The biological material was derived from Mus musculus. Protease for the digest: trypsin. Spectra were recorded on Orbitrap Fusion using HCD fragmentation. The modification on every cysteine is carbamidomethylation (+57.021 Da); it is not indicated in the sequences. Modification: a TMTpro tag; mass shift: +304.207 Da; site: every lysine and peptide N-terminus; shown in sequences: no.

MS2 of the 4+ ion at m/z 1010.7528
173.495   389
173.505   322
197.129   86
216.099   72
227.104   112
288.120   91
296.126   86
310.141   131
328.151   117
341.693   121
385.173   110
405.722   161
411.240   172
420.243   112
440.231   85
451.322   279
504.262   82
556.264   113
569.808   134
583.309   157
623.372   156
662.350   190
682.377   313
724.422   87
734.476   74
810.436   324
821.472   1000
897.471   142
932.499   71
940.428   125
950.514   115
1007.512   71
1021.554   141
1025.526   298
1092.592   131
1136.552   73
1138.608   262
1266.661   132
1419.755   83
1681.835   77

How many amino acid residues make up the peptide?
It contains 33 residues.

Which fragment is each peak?
int. PV = 197.129 | int. QS = 216.099 | int. PE = 227.104 | int. SEA = 288.120 | int. PET-H2O = 310.141 | int. PET = 328.151 | int. PSEA = 385.173 | y5++ = 411.240 | b1+ = 420.243 | y1+ = 451.322 | int. PETVE = 556.264 | b2+ = 583.309 | y3+ = 623.372 | b3+ = 682.377 | y4+ = 724.422 | b4+ = 810.436 | y5+ = 821.472 | b5+ = 897.471 | y6-H2O+ = 932.499 | y6+ = 950.514 | b6-H2O+ = 1007.512 | y7+ = 1021.554 | b6+ = 1025.526 | y8+ = 1092.592 | b7+ = 1138.608 | b8+ = 1266.661 | y11+ = 1419.755 | b13+ = 1681.835

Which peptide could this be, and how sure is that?
DYVQSQLQGSEAAPETVEPSEAPVMAAEPTGDK [high, 99%]

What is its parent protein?
Thioredoxin domain-containing protein 5 (Txndc5, Q91W90), residues 274 to 306.